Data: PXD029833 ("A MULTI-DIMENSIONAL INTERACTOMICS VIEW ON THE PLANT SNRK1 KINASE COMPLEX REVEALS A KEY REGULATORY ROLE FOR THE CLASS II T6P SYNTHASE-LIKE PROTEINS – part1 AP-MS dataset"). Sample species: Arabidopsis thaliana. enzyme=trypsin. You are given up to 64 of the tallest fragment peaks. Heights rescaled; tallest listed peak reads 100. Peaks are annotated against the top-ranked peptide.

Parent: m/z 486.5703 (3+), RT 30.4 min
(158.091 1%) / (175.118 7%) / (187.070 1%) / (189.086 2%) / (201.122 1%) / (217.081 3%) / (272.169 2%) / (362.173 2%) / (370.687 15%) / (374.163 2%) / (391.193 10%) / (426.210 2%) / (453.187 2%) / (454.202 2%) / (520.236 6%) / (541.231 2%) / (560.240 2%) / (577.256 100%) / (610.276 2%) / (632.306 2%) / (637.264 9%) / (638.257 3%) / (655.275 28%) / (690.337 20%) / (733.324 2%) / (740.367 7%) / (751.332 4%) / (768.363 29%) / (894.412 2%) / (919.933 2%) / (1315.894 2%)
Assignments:
175.118 → y(1)
391.193 → y(3)
520.236 → y(4)
577.256 → y(5)
690.337 → y(6)
454.202 → b(4)
541.231 → b(5)
655.275 → b(6)
768.363 → b(7)
158.091 → y(1)-17
374.163 → y(3)-17
560.240 → y(5)-17
637.264 → b(6)-18
638.257 → b(6)-17
751.332 → b(7)-17
426.210 → a(4)
740.367 → a(7)
187.070 → int(GE)
189.086 → int(ES-28)
217.081 → int(ES)
Likeliest peptide: TTNHSNIIGESER
Posterior probability: 99%
Modifications: none | Chemical formula: C58H96N20O24 | Intensity explained: 87% | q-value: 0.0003 | Protein match: Gb|AAC02775.1 (At5g24640, Q9FLU0) | Position in protein: 45-57 | Taxon: Arabidopsis thaliana | Residues the ladder does not order: T1-H4, S11-E12